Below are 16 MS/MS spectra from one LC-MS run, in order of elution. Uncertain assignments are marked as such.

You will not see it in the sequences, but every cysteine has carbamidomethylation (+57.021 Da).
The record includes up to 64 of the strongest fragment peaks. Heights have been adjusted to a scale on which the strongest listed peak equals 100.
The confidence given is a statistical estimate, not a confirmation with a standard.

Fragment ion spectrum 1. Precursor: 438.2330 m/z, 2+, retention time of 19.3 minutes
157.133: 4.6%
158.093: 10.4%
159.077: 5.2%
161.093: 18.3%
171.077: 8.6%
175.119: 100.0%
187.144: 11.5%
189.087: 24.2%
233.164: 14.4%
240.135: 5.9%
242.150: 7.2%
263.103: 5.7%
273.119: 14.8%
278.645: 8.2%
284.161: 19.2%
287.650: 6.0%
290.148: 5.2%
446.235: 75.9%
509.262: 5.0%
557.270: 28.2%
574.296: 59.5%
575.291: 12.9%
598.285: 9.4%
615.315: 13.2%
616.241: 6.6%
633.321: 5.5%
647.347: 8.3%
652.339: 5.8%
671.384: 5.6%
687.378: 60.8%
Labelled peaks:
- 158.09: y1-NH3
- 161.09: a2
- 171.08: b2-H2O
- 175.12: y1
- 189.09: b2
- 242.15: LQ internal
- 273.12: y2-NH3
- 278.65: y5-H2O^2
- 284.16: b3-H2O
- 287.65: y5^2
- 290.15: y2
- 446.24: y4
- 557.27: y5-NH3
- 574.30: y5
- 687.38: y6
Call: STLQGVDR (firm)
Precursor mass error: +0.7 ppm
Source protein: NADH-quinone oxidoreductase subunit B (nuoB, O67334)
Location: 111-118
Observed mass: 874.451 Da

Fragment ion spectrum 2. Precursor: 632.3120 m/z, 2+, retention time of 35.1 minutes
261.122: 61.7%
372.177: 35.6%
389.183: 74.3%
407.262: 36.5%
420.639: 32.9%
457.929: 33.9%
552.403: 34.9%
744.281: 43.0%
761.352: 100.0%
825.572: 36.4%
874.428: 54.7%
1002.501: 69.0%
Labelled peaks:
- 261.12: b2
- 372.18: y7-H2O^2
- 389.18: b3
- 761.35: y7
- 874.43: y8
- 1002.50: y9
Call: PYQLSGGEQQR with an M+1 precursor (fair)
Observed mass: 1262.609 Da (M+1 peak)

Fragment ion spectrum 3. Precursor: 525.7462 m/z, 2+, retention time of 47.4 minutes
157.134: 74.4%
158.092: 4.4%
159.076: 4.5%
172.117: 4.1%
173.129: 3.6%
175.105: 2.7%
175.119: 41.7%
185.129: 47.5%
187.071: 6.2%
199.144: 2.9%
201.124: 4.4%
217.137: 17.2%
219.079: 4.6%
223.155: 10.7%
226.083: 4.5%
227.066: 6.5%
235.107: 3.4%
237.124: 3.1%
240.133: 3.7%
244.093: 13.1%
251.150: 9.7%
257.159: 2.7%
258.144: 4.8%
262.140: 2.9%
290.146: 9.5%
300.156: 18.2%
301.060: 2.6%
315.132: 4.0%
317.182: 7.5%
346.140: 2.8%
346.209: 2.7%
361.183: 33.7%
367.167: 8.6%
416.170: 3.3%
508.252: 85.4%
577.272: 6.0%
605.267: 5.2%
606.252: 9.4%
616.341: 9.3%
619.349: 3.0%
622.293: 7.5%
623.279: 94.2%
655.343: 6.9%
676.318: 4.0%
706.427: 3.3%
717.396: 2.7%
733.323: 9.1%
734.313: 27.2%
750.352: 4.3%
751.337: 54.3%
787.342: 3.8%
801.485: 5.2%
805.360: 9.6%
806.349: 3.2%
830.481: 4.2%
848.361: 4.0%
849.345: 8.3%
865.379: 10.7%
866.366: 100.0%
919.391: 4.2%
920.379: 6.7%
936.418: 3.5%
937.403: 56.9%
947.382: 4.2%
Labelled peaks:
- 157.13: a2
- 158.09: y1-NH3
- 159.08: AD-CO internal
- 175.12: y1
- 185.13: b2
- 187.07: AD internal
- 244.09: DQ internal
- 290.15: y2
- 300.16: b3
- 315.13: ADQ internal
- 361.18: y3
- 367.17: y6-H2O^2
- 508.25: y4
- 605.27: y5-H2O
- 606.25: y5-NH3
- 623.28: y5
- 733.32: y6-H2O
- 734.31: y6-NH3
- 751.34: y6
- 848.36: y7-H2O
- 849.35: y7-NH3
- 866.37: y7
- 919.39: y8-H2O
- 920.38: y8-NH3
- 937.40: y8
Call: LADQN(deam)FADR (firm)
Precursor mass error: +0.1 ppm
Source protein: Superoxide dismutase [Fe] (sodB, O67470)
Location: 47-55
Observed mass: 1049.478 Da

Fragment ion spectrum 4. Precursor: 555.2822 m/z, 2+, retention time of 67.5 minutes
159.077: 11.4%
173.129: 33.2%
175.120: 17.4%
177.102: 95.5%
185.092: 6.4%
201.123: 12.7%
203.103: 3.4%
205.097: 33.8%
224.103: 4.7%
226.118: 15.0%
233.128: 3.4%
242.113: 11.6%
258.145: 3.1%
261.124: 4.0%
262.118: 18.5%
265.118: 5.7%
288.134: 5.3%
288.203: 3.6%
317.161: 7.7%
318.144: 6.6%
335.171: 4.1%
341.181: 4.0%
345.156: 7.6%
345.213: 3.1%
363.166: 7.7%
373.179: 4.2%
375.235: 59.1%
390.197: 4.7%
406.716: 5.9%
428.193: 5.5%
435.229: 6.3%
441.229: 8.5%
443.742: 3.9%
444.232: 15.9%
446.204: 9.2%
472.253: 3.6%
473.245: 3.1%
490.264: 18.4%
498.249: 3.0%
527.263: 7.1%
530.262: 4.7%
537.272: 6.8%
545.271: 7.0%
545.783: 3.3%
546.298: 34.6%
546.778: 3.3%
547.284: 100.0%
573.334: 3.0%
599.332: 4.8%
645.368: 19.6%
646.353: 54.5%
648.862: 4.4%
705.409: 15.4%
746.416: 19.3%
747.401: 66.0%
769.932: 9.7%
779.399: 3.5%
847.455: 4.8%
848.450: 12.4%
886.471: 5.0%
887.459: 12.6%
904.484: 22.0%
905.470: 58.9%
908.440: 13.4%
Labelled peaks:
- 159.08: GT internal
- 173.13: TV-CO internal
- 175.12: y1
- 177.10: a2
- 185.09: TT-H2O internal
- 201.12: TV internal
- 203.10: TT internal
- 205.10: b2
- 258.15: TVG internal
- 262.12: b3
- 288.20: y2
- 335.17: a4
- 345.16: b4-H2O
- 363.17: b4
- 375.24: y3
- 444.23: y9-H2O^2
- 446.20: b5-H2O
- 472.25: y4-H2O
- 490.26: y4
- 530.26: y5-NH3
- 545.27: b6-H2O
- 547.28: y5
- 646.35: y6
- 747.40: y7
- 848.45: y8
- 887.46: y9-H2O
- 905.47: y9
Call: GFGTTVGN(deam)SLR (firm)
Precursor mass error: -1.3 ppm
Source protein: DNA-directed RNA polymerase subunit alpha (rpoA, O66483)
Location: 31-41
Observed mass: 1108.550 Da

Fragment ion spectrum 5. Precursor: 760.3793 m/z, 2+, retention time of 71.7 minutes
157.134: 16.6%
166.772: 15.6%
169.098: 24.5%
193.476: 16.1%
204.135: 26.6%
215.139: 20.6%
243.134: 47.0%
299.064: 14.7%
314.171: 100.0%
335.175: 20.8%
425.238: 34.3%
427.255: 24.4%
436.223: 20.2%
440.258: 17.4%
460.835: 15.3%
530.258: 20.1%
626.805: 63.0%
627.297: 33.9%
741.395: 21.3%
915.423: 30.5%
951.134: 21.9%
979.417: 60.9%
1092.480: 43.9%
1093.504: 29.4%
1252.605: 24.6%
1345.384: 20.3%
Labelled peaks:
- 215.14: a2
- 243.13: b2
- 314.17: b3
- 427.26: b4
- 530.26: y4
- 979.42: y8
Call: IEAIINSM(ox)TPEER with an M+1 precursor (good)
Source protein: Signal recognition particle protein (ffh, O67615)
Location: 367-379
Observed mass: 1518.744 Da (M+1 peak)

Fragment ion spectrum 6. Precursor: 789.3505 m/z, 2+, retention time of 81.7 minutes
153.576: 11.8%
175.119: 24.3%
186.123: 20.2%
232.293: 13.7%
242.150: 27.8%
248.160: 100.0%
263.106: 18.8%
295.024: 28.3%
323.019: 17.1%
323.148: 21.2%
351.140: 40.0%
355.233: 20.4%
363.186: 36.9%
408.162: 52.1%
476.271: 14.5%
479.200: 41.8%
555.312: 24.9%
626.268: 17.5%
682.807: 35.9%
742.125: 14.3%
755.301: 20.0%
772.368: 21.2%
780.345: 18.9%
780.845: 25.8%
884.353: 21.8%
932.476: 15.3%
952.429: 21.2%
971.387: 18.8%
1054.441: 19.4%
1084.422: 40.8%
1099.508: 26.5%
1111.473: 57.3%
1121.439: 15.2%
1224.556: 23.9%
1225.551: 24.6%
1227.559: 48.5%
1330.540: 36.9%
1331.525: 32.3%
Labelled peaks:
- 248.16: y2
- 323.15: a3
- 351.14: b3
- 363.19: y3
- 408.16: b4
- 476.27: y4
- 479.20: b5
- 626.27: b6
- 682.81: y12^2
- 755.30: b7
- 780.35: prec-H2O^2
- 780.85: prec-NH3^2
- 884.35: b8
- 952.43: y8
- 971.39: b9
- 1084.42: b10-H2O
- 1099.51: y9
- 1227.56: y11
- 1330.54: b12
Call: (fo)-GQHGAFEESMIDTK (good)
Precursor mass error: +2.3 ppm
Source protein: Hydrogenase large subunit (mbhL1, O66895)
Location: 574-587
Observed mass: 1576.686 Da

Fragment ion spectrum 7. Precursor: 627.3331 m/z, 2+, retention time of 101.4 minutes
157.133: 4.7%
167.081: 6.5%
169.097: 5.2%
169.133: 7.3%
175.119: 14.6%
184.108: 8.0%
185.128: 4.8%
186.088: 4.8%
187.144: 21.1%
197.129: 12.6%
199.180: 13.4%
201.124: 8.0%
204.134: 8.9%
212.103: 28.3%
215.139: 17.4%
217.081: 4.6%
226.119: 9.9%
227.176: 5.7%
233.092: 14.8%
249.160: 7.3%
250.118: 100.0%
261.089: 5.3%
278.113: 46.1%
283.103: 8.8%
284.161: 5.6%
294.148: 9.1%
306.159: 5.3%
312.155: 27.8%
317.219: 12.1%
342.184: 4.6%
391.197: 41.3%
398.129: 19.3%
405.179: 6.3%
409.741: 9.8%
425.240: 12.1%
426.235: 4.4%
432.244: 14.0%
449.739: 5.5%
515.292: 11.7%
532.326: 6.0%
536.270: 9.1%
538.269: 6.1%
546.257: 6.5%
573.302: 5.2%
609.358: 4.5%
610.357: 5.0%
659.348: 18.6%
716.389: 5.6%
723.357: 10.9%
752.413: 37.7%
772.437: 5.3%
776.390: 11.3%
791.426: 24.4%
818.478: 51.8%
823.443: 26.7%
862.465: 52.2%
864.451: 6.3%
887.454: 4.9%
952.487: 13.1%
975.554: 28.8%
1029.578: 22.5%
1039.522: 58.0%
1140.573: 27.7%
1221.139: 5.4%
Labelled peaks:
- 204.13: y2
- 250.12: a2
- 261.09: b2-NH3
- 278.11: b2
- 312.16: PVD internal
- 317.22: y3
- 391.20: b3
- 425.24: PVDI internal
- 432.24: y4
- 610.36: y6-H2O
- 791.43: y7
- 862.47: y8
- 975.55: y9
Call: NYIAYPVDIGK with an M+1 precursor (firm)
Source protein: OmpA-like domain-containing protein (aq_182, O66568)
Location: 111-121
Observed mass: 1252.652 Da (M+1 peak)

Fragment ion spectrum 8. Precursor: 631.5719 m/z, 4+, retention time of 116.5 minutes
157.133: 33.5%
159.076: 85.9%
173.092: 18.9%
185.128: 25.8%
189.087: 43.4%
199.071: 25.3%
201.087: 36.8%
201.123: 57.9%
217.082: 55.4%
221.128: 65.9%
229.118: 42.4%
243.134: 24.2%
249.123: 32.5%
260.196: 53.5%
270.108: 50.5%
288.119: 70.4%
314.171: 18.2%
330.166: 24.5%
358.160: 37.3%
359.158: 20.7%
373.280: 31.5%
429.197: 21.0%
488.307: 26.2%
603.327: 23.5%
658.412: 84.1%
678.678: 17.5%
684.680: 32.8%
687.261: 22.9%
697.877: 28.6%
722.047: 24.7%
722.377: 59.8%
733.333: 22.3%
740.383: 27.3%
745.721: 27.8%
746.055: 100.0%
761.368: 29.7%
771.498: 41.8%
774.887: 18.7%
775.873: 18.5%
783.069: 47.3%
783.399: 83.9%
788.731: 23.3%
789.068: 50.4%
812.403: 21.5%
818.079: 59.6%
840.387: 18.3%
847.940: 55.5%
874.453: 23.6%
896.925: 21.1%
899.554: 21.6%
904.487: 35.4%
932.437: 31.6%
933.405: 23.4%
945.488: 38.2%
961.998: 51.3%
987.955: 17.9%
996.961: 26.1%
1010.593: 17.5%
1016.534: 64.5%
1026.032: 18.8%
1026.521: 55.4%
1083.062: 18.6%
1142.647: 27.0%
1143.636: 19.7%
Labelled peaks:
- 157.13: AL-CO internal
- 159.08: b2
- 173.09: EA-CO internal
- 185.13: AL internal
- 189.09: SE-CO internal
- 199.07: SE-H2O internal
- 201.09: EA internal
- 201.12: DL-CO internal
- 217.08: SE internal
- 229.12: DL internal
- 243.13: LE internal
- 260.20: y2
- 270.11: b3-H2O
- 288.12: b3
- 314.17: EAL internal
- 358.16: LED internal
- 359.16: b4
- 373.28: y3
- 429.20: ALED internal
- 488.31: y4
- 603.33: y16^3
- 658.41: y6
- 684.68: y18^3
- 697.88: y12^2
- 722.38: y19^3
- 746.06: y20^3
- 771.50: y7
- 774.89: y14-H2O^2
- 789.07: y21^3
- 818.08: y22^3
- 847.94: y15^2
- 899.55: y8
- 904.49: y16^2
- 962.00: y17^2
- 1010.59: y9-NH3
- 1026.52: y18^2
- 1083.06: y19^2
- 1142.65: y10
Call: ASEALEDLKGDN(deam)HDQQLGIDIIK (tentative)
Observed mass: 2522.258 Da

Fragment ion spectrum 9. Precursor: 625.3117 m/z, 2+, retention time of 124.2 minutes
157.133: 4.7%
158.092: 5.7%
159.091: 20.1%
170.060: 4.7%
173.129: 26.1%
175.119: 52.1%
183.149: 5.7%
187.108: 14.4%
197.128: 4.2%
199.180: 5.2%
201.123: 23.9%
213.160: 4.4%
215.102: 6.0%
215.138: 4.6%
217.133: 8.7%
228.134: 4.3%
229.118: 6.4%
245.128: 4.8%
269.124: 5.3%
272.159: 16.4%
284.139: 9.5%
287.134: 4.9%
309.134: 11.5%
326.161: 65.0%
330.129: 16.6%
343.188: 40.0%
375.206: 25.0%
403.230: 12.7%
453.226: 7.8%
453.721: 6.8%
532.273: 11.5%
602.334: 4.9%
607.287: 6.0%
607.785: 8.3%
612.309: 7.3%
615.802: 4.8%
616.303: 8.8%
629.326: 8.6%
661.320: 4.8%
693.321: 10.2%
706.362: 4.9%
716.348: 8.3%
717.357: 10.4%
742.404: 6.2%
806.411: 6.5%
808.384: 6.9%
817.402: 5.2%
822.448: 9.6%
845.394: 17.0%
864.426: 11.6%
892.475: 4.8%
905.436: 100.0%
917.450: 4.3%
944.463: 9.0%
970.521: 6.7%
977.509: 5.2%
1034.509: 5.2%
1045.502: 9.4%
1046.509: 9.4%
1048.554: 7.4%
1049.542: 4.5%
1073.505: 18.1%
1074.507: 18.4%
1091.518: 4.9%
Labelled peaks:
- 158.09: y1-NH3
- 175.12: y1
- 187.11: a2
- 215.10: b2
- 330.13: b3
- 615.80: prec-H2O^2
- 616.30: prec-H2O^2 iso1
- 629.33: y5-CH4SO
- 693.32: y5
- 742.40: y6-CH4SO
- 806.41: y6
- 970.52: y8-CH4SO
- 1034.51: y8
- 1046.51: a9
- 1074.51: b9
Call: DVDLIEEIM(ox)R with an M+1 precursor (firm)
Source protein: Phenylalanine--tRNA ligase beta subunit (pheT, O67620)
Location: 452-461
Observed mass: 1248.609 Da (M+1 peak)

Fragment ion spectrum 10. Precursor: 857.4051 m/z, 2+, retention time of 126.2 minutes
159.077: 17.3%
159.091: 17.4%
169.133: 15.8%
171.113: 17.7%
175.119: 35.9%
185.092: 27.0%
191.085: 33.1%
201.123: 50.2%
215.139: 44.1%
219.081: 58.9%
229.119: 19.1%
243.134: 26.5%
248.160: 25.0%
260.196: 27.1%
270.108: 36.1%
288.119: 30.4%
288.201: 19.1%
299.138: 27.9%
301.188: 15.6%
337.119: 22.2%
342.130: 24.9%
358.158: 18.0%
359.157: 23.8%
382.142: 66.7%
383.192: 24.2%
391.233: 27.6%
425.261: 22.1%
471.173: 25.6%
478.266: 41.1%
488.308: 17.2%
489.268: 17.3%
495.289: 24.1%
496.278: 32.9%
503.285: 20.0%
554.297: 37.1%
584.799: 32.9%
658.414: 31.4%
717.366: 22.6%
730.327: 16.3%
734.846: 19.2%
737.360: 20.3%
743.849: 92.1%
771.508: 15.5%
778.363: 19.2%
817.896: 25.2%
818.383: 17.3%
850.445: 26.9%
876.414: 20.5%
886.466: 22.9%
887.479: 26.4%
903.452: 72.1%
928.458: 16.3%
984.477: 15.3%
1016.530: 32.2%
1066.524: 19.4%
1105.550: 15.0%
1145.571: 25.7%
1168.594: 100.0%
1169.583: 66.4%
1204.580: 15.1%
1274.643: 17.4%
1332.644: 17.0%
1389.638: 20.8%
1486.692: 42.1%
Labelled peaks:
- 191.09: a2
- 219.08: b2
- 382.14: b3
- 391.23: y3
- 554.30: y4
- 584.80: y10^2
- 1168.59: y10
Call: SMYYPSESTIYPFK with an M+1 precursor (tentative)
Observed mass: 1712.796 Da (M+1 peak)

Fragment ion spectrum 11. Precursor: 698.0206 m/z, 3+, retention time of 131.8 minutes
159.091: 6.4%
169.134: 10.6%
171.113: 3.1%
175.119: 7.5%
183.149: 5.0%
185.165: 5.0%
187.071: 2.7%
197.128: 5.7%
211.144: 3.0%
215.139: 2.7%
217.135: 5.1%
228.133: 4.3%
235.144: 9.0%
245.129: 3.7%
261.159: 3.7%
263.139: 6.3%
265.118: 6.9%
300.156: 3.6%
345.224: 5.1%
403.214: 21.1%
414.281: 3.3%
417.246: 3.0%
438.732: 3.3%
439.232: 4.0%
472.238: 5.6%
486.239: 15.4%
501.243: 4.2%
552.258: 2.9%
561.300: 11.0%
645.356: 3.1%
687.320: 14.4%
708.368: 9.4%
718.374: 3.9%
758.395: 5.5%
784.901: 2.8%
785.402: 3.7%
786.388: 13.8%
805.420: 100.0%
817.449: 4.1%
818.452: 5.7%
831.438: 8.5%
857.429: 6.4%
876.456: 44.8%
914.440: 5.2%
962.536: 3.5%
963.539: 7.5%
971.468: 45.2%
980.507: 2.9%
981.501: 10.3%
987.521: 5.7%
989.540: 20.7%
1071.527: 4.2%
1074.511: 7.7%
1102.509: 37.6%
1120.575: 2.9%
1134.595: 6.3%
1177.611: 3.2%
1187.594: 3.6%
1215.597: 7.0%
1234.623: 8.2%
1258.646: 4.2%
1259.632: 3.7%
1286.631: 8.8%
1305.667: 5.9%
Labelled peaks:
- 159.09: immonium W
- 171.11: VA internal
- 175.12: y1
- 187.07: EG internal
- 217.14: PF-CO internal
- 228.13: VAG internal
- 245.13: PF internal
- 300.16: EGL internal
- 345.22: y3
- 403.21: y7^2
- 438.73: y8^2
- 439.23: y8^2 iso1
- 486.24: b10^2
- 501.24: b5
- 561.30: y5
- 687.32: b6
- 708.37: y6
- 758.40: a7
- 786.39: b7
- 805.42: y7
- 857.43: b8
- 876.46: y8
- 914.44: b9
- 971.47: b10
- 989.54: y9
- 1074.51: a11
- 1102.51: b11
- 1120.58: y10
- 1177.61: y11
- 1187.59: a12
- 1215.60: b12
- 1234.62: y12
- 1286.63: b13
- 1305.67: y13
Call: REGASWVAGGMLAPFSEGLR with an M+1 precursor (firm)
Source protein: FAD dependent oxidoreductase domain-containing protein (aq_707, O66924)
Location: 34-53
Observed mass: 2091.040 Da (M+1 peak)

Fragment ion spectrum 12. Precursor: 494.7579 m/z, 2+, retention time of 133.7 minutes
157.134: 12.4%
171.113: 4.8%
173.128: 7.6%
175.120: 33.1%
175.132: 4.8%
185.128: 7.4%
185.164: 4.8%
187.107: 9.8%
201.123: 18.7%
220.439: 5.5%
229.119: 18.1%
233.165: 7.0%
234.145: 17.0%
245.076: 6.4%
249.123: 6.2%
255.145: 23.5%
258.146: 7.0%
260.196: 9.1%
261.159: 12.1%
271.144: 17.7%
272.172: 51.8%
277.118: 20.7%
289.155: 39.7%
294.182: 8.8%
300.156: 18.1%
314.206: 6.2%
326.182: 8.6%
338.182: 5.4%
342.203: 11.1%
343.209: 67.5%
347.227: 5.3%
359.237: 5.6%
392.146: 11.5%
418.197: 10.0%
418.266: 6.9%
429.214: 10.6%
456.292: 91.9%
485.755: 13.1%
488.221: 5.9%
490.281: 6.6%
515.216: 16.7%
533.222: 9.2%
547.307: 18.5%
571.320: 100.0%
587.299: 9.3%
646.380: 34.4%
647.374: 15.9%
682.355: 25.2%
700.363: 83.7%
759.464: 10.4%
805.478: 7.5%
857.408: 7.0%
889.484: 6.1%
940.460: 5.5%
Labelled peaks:
- 157.13: IA-CO internal
- 175.12: y1
- 185.13: IA internal
- 201.12: DI-CO internal
- 229.12: DI internal
- 245.08: ED internal
- 249.12: FE-CO internal
- 255.15: y2-NH3
- 261.16: a2
- 271.14: b2-H2O
- 272.17: y2
- 277.12: FE internal
- 289.16: b2
- 300.16: DIA internal
- 326.18: y3-NH3
- 343.21: y3
- 392.15: FED internal
- 418.20: b3
- 456.29: y4
- 485.76: prec-H2O^2
- 515.22: b4-H2O
- 533.22: b4
- 571.32: y5
- 682.36: y6-H2O
- 700.36: y6
Call: (fo)-LFEDIAPR (fair)
Observed mass: 987.501 Da

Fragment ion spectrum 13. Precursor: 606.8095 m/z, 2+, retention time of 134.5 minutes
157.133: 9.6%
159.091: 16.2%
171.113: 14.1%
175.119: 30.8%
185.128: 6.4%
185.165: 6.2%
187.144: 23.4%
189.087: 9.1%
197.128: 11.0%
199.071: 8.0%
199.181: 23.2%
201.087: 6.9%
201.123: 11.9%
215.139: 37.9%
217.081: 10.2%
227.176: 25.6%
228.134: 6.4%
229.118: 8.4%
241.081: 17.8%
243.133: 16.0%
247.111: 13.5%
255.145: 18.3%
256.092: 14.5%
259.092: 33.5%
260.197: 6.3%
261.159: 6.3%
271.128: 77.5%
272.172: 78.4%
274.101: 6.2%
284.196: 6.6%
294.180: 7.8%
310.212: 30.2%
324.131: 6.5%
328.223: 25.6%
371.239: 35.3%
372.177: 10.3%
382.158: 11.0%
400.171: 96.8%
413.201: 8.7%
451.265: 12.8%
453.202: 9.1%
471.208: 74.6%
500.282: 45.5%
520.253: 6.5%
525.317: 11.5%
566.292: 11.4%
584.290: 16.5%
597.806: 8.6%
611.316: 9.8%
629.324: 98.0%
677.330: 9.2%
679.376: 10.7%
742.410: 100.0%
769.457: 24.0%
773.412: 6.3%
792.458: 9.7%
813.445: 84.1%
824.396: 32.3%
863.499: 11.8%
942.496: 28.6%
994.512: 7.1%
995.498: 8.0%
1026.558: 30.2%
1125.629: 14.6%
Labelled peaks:
- 157.13: AL-CO internal
- 175.12: y1
- 185.13: AL internal
- 197.13: VP internal
- 201.09: EA internal
- 201.12: EV-CO internal
- 229.12: EV internal
- 241.08: EE-H2O internal
- 243.13: a2
- 255.15: y2-NH3
- 259.09: EE internal
- 271.13: b2
- 272.17: y2
- 371.24: y3
- 372.18: a3
- 382.16: b3-H2O
- 400.17: b3
- 453.20: b4-H2O
- 471.21: b4
- 500.28: y4
- 584.29: b5
- 597.81: prec-H2O^2
- 611.32: y5-H2O
- 629.32: y5
- 742.41: y6
- 813.45: y7
- 942.50: y8
Call: (fo)-IEEALEEVPR (good)
Precursor mass error: +0.9 ppm
Source protein: Pyruvate carboxylase c-terminal domain (pycA, O67484)
Location: 342-351
Observed mass: 1211.604 Da

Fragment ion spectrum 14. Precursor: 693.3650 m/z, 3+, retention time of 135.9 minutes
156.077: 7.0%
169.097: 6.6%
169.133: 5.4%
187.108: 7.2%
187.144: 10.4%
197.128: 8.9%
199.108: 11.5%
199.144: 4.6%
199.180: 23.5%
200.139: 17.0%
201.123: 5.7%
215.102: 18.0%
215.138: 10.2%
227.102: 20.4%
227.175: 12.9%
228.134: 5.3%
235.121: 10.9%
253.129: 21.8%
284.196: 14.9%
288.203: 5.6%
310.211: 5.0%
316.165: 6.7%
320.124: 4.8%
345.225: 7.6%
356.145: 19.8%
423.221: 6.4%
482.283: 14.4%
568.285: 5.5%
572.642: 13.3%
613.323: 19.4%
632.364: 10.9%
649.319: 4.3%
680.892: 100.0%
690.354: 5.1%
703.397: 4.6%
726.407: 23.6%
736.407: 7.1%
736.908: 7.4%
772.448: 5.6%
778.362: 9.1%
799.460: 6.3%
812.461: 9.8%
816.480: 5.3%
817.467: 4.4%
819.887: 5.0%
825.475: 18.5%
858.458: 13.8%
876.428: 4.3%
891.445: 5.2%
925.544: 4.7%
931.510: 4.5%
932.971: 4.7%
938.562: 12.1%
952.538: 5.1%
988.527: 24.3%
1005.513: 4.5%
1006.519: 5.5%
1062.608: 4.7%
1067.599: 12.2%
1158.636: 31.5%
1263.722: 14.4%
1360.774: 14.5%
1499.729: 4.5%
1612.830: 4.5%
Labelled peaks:
- 169.13: PV-CO internal
- 187.11: a2
- 197.13: PV internal
- 199.11: PE-CO internal
- 215.10: b2
- 227.10: PE internal
- 288.20: y2
- 345.23: y3
- 356.15: PEE internal
- 423.22: EPPV internal
- 482.28: y4
- 572.64: y15^3
- 613.32: y5
- 632.36: y11^2
- 649.32: PEEPPV internal
- 680.89: y12^2
- 726.41: y6
- 736.41: y13-H2O^2
- 736.91: y13-H2O^2 iso1
- 825.48: y7
- 858.46: y15^2
- 938.56: y8
- 1067.60: y9
- 1263.72: y11
- 1360.77: y12
Call: VDFPEEPPVEIVIMHGIR with an M+1 precursor (firm)
Source protein: Serine aminopeptidase S33 domain-containing protein (aq_1571, O67515)
Location: 167-184
Observed mass: 2077.073 Da (M+1 peak)

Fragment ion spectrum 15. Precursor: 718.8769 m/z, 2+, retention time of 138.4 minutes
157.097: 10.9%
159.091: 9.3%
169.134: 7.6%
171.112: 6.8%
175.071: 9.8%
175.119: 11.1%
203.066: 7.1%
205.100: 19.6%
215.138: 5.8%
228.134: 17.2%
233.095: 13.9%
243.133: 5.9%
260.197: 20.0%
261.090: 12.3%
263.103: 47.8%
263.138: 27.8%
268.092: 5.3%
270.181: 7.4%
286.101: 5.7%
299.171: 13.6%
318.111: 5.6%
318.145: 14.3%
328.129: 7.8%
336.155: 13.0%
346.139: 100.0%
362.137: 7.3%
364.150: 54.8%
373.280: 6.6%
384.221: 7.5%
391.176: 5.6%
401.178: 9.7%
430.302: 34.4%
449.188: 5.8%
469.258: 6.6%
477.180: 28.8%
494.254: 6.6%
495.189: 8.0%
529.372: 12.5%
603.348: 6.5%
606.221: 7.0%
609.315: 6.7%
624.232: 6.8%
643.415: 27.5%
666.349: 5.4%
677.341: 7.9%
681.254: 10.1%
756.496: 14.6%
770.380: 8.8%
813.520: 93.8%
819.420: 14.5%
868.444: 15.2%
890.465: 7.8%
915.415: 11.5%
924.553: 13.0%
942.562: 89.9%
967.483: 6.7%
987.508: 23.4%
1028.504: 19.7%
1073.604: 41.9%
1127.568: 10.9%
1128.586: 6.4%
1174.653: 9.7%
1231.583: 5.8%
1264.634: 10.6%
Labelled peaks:
- 157.10: VG internal
- 171.11: GL internal
- 205.10: TM-CO internal
- 228.13: LN internal
- 233.10: TM internal
- 260.20: y2
- 261.09: ME internal
- 263.10: b2
- 270.18: VGL internal
- 318.11: MEG internal
- 336.16: a3
- 346.14: b3-H2O
- 362.14: TME internal
- 364.15: b3
- 373.28: y3
- 384.22: GLNV internal
- 430.30: y4
- 477.18: b4-H2O
- 495.19: b4
- 529.37: y5
- 606.22: b5-H2O
- 624.23: b5
- 643.42: y6
- 681.25: b6
- 756.50: y7
- 813.52: y8
- 924.55: y9-H2O
- 942.56: y9
- 1073.60: y10
- 1174.65: y11
Call: (fo)-YATMEGLNVGLIK (good)
Precursor mass error: +0.8 ppm
Source protein: Ferredoxin oxidoreductase alpha subunit (forA2, O67229)
Location: 295-307
Observed mass: 1435.739 Da

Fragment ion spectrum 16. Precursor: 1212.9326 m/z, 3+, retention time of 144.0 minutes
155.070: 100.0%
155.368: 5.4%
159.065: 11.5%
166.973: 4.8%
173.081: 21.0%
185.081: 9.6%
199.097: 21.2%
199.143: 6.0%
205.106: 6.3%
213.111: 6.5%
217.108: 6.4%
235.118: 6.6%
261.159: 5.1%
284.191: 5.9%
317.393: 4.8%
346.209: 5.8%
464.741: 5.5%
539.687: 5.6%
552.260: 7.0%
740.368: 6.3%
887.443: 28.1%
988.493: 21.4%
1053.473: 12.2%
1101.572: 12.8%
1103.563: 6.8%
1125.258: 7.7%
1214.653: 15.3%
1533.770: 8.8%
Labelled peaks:
- 261.16: y2
- 552.26: b5-H2O
- 740.37: b7
- 887.44: y8
- 988.49: y9
- 1101.57: y10
- 1214.65: y11
- 1533.77: y29^2
Call: ANPTWVAADMLSQAEHDELAASILLTPSEELANK with an M+1 precursor (tentative)
Observed mass: 3635.776 Da (M+1 peak)

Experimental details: Sample: Aquifex aeolicus. Experimental condition: strain: VF5; material: cells; medium: SME mineral medium with thiosulfate under H2/CO2; time: late exponential phase; extract: total protein extract (5% SDS), S-Trap digestion. Enzyme: trypsin. Acquisition details: instrument Q Exactive, fragmentation HCD.